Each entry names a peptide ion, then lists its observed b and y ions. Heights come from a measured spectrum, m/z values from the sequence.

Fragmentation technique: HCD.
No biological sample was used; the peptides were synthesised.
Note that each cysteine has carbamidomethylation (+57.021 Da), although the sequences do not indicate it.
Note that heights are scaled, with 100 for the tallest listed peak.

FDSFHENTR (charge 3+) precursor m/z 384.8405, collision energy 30
803.379 / 9 y6; 656.311 / 65 y5; 519.252 / 81 y4; 503.223 / 37 y8^2+
445.709 / 22 y7^2+; 402.193 / 22 y6^2+; 390.210 / 24 y3; 350.135 / 1 b3
328.659 / 100 y5^2+; 276.167 / 4 y2; 263.103 / 5 b2; 175.119 / 11 y1

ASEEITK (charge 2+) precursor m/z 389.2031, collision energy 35
706.362 / 43 y6; 619.330 / 28 y5; 490.287 / 29 y4; 417.162 / 2 b4
361.245 / 30 y3; 288.119 / 1 b3; 248.160 / 100 y2; 159.076 / 26 b2
147.113 / 84 y1

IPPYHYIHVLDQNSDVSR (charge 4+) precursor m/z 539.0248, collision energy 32
1382.702 / 1 y12; 1269.618 / 1 y11; 1132.559 / 3 y10; 1120.594 / 4 b9
1033.491 / 8 y9; 1021.525 / 2 b8; 971.974 / 1 y16^2+; 923.448 / 1 y15^2+
920.407 / 10 y8; 884.466 / 4 b7; 841.916 / 5 y14^2+; 805.380 / 6 y7
795.907 / 7 b13^2+; 773.386 / 4 y13^2+; 771.382 / 16 b6; 738.885 / 17 b12^2+
691.855 / 4 y12^2+; 680.669 / 9 y17^3+; 677.321 / 25 y6; 674.856 / 16 b11^2+
648.318 / 10 y16^3+; 635.313 / 3 y11^2+; 617.343 / 4 b10^2+; 615.967 / 1 y15^3+
608.319 / 2 b5; 563.278 / 66 y5; 561.613 / 2 y14^3+; 560.801 / 22 b9^2+
530.940 / 2 b13^3+; 517.249 / 1 y9^2+; 511.266 / 13 b8^2+; 492.926 / 1 b12^3+
476.246 / 100 y4; 442.737 / 1 b7^2+; 403.194 / 1 y7^2+; 361.219 / 93 y3
339.164 / 1 y6^2+; 282.143 / 3 y5^2+; 262.151 / 50 y2; 211.144 / 30 b2
181.113 / 3 y3^2+; 175.119 / 16 y1

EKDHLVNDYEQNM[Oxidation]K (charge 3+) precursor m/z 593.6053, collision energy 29
1156.494 / 3 y9; 1114.516 / 7 b9; 1057.426 / 34 y8; 951.453 / 26 b8
943.383 / 32 y7; 836.426 / 9 b7; 828.356 / 50 y6; 761.336 / 10 y12^2+
743.334 / 4 b12^2+; 722.383 / 20 b6; 686.312 / 4 b11^2+; 665.292 / 100 y5
623.315 / 31 b5; 622.283 / 11 b10^2+; 557.762 / 15 b9^2+; 536.250 / 52 y4
510.231 / 22 b4; 476.230 / 38 b8^2+; 418.717 / 4 b7^2+; 414.681 / 16 y6^2+
408.191 / 33 y3; 361.695 / 8 b6^2+; 312.161 / 3 b5^2+; 294.148 / 12 y2
147.113 / 13 y1

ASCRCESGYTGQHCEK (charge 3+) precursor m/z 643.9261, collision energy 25
1071.398 / 36 b9; 1022.436 / 14 y8; 908.335 / 42 b8; 892.333 / 41 b15^2+
859.373 / 80 y7; 851.313 / 13 b7; 758.325 / 100 y6; 586.727 / 46 b10^2+
583.748 / 35 y10^2+; 573.245 / 31 y4; 536.203 / 39 b9^2+; 436.186 / 33 y3
430.190 / 73 y7^2+; 379.666 / 19 y6^2+; 159.076 / 8 b2; 147.113 / 13 y1

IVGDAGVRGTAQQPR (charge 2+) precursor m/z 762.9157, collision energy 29
1350.712 / 1 b14; 1253.660 / 7 b13; 1125.601 / 3 b12; 997.543 / 1 b11
825.458 / 1 b9; 768.436 / 3 b8; 757.395 / 8 y7; 706.374 / 2 y14^2+
700.374 / 1 y6; 656.839 / 2 y13^2+; 628.329 / 1 y12^2+; 627.333 / 1 b13^2+
612.335 / 1 b7; 599.326 / 1 y5; 570.815 / 100 y11^2+; 535.297 / 3 y10^2+
528.289 / 1 y4; 513.267 / 1 b6; 457.252 / 1 y8^2+; 456.245 / 1 b5
400.230 / 1 y3; 385.208 / 1 b4; 272.172 / 5 y2; 213.160 / 3 b2
175.119 / 2 y1

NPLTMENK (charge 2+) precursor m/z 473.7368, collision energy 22
832.423 / 5 y7; 800.361 / 2 b7; 735.371 / 34 y6; 686.318 / 6 b6
622.286 / 77 y5; 557.275 / 1 b5; 521.239 / 28 y4; 426.235 / 8 b4
416.715 / 100 y7^2+; 390.198 / 16 y3; 368.189 / 9 y6^2+; 325.187 / 25 b3
311.647 / 1 y5^2+; 261.156 / 18 y2; 212.103 / 19 b2; 147.113 / 5 y1

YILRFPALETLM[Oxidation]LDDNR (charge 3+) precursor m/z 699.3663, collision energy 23
1317.757 / 7 b11; 1235.594 / 2 y10; 1204.672 / 24 b10; 1122.510 / 10 y9
1103.625 / 31 b9; 993.467 / 23 y8; 974.582 / 22 b8; 961.490 / 2 b16^2+
910.472 / 24 y15^2+; 892.419 / 24 y7; 861.498 / 23 b7; 853.930 / 4 y14^2+
846.955 / 5 b14^2+; 789.442 / 9 b13^2+; 779.335 / 100 y6; 775.880 / 2 y13^2+
732.900 / 46 b12^2+; 702.345 / 4 y12^2+; 659.382 / 16 b11^2+; 632.300 / 65 y5
618.300 / 6 y10^2+; 602.840 / 56 b10^2+; 561.758 / 7 y9^2+; 552.316 / 39 b9^2+
546.340 / 5 b4; 519.216 / 53 y4; 497.237 / 27 y8^2+; 487.795 / 13 b8^2+
446.713 / 22 y7^2+; 431.253 / 6 b7^2+; 404.189 / 15 y3; 395.734 / 2 b6^2+
390.171 / 19 y6^2+; 289.162 / 20 y2; 277.155 / 13 b2; 175.119 / 4 y1